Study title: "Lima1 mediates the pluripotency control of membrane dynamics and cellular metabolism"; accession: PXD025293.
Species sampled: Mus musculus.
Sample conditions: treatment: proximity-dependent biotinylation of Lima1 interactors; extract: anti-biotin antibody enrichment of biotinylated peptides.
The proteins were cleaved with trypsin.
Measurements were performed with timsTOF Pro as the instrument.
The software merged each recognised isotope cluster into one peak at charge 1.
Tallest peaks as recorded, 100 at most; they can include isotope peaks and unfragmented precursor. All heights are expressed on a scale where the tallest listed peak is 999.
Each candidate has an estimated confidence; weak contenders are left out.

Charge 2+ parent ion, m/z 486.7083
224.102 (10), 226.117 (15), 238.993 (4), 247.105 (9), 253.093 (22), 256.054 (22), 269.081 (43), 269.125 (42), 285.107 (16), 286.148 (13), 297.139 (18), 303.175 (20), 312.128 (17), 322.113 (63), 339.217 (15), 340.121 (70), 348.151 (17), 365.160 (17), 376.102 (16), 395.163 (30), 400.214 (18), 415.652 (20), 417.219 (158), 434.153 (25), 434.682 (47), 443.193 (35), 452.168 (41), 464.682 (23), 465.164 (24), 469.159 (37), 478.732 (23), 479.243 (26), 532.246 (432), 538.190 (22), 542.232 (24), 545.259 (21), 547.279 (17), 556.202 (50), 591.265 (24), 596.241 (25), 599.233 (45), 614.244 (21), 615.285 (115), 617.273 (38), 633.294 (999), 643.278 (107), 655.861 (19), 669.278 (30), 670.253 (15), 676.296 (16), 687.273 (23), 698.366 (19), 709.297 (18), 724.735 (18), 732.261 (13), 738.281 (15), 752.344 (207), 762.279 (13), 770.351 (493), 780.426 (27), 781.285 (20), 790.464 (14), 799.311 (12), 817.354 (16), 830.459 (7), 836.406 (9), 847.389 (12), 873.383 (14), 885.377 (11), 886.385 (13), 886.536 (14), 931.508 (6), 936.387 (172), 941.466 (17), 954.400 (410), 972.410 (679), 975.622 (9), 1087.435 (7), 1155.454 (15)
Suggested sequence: SDHTDNQR (confidence 0.99)
Mass error: -3.7 ppm | Intensity explained: 65% | Bond coverage: 6 of 7 | Organism: Mus musculus | Measured neutral mass: 971.402 Da | Cleavage: one end was not made by the enzyme | Stretches of unproven order: Q7-R8
Peaks accounted for: 253.09 internal DH, 286.15 y(2)-NH3, 303.18 y(2), 312.13 a(3), 322.11 b(3)-H2O, 340.12 b(3), 417.22 y(3), 434.68 y(7)-NH3++, 443.19 y(7)++, 532.25 y(4), 538.19 b(5)-H2O, 556.20 b(5), 615.29 y(5)-H2O, 633.29 y(5), 752.34 y(6)-H2O, 770.35 y(6), 885.38 y(7), 972.41 p